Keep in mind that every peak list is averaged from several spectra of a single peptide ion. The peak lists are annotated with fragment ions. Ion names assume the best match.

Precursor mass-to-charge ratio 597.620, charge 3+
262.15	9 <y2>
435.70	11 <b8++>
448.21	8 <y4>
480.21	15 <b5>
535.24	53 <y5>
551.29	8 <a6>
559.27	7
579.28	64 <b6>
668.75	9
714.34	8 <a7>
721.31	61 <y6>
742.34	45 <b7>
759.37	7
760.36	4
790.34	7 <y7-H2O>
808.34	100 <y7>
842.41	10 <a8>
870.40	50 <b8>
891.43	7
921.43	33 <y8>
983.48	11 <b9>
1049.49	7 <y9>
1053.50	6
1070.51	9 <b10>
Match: GHVADVYQISWSADSR - 0.99
Mods: none
Chemical formula: C78H115N23O26
Calculated monoisotopic mass: 1789.8384 Da
Share of listed intensity explained: 93%

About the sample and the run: Organism of origin: Zea mays. Fragmentation was done with CID.